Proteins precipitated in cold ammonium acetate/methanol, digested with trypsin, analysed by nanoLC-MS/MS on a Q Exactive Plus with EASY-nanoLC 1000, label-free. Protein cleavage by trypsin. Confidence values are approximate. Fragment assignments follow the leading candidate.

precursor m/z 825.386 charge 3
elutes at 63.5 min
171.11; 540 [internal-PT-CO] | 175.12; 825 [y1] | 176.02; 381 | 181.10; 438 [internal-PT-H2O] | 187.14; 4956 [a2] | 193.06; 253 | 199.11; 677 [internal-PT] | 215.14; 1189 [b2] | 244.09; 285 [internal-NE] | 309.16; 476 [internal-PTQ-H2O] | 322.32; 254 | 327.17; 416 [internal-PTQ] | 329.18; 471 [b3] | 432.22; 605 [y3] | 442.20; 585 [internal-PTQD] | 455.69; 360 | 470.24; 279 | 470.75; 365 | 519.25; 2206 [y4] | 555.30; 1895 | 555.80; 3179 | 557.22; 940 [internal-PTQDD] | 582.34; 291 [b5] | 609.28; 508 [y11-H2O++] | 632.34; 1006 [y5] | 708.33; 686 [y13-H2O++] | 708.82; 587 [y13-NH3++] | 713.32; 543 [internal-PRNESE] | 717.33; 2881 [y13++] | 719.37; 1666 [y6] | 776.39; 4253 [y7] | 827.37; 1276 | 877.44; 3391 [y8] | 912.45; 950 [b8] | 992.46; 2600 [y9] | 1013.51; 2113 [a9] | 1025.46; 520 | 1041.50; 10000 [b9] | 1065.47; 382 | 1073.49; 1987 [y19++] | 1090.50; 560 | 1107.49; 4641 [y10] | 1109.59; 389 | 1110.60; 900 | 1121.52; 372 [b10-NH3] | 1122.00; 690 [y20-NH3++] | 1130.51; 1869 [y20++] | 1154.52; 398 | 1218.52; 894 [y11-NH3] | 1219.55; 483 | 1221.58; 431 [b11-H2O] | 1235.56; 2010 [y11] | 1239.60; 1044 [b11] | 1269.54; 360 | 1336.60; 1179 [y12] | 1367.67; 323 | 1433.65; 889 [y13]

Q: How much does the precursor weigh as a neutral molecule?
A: With 1.00728 as the proton mass, (m/z − 1.00728) × 3 = 2473.136 Da.

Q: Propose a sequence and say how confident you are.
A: TLNPRNESEPTQDDTGSLSQER - 99%

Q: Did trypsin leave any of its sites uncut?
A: Yes; the enzyme missed 1, after R5.